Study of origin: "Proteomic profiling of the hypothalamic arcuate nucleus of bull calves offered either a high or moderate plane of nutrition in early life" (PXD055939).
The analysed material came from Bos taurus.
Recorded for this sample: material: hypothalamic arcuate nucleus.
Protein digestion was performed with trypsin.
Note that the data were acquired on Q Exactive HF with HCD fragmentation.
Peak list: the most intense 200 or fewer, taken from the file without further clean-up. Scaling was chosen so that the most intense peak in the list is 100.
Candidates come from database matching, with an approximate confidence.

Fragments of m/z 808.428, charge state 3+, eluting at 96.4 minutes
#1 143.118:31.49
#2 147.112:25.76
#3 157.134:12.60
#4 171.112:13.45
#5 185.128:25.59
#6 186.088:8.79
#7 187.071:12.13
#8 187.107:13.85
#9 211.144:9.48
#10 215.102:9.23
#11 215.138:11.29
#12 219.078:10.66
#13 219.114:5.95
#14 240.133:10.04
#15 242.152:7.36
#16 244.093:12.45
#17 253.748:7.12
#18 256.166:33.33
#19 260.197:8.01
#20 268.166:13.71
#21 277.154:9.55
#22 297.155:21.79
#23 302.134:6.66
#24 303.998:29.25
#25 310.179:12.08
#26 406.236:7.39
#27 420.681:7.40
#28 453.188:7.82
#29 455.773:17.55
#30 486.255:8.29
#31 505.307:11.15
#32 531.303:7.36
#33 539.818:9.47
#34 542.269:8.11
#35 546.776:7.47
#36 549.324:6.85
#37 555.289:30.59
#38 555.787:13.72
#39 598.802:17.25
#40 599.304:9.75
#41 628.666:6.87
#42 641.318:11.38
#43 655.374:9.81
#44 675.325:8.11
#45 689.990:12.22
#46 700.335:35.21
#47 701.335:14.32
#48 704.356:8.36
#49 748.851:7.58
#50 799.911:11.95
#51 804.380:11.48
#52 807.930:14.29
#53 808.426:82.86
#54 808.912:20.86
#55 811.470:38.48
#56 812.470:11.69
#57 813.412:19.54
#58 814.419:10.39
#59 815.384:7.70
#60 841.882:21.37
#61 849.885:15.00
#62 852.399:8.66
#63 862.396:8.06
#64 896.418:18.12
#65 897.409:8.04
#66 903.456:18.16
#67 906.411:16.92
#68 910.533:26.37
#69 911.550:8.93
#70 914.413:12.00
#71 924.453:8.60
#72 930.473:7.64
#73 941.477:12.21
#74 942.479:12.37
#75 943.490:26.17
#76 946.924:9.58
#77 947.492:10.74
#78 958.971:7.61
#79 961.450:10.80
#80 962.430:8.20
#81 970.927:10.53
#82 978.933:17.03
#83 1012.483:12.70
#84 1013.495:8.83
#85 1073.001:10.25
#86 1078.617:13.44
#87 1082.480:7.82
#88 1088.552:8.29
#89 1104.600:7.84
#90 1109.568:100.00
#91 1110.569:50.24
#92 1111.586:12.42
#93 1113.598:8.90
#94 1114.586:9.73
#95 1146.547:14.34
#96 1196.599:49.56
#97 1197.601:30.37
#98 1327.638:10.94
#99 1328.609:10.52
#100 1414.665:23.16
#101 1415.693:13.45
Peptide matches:
1. IAALQSAGVVVSMSPAQLGTTMYK (0.99)
Elemental formula: C106H179N27O33S2 | Cleavages seen: 15 of 23 | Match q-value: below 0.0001 | Residues the ladder does not order: I1-A2, L4-A7, G8-V9, P15-A16, G19-T20, T21-M22
Explained peaks: 1109.568 (y10); 808.426 (precursor(3+)); 1110.569 (y10 isotope); 1196.599 (y11); 811.470 (b9); 700.335 (y6); 256.166 (b3); 143.118 (LG-CO internal); 555.289 (y10(2+)); 1197.601 (y11 isotope); 910.533 (b10); 147.112 (y1); 185.128 (b2); 1414.665 (y13); 297.155 (PAQ internal); 813.412 (y7); 598.802 (y11(2+)); 701.335 (y6 isotope); 187.107 (VS internal); 555.787 (y10(2+) isotope); 171.112 (LG internal); 1078.617 (b12-H2O); 157.134 (a2); 942.479 (y8 isotope); 941.477 (y8); 310.179 (y2); 812.470 (b9 isotope); 1327.638 (y12); 219.078 (SM internal); 814.419 (y7 isotope); 655.374 (b7); 599.304 (y11(2+) isotope); 924.453 (y8-NH3); 542.269 (y4); 748.851 (y14-NH3(2+)); 546.776 (y10-NH3(2+)); 242.152 (LQ internal)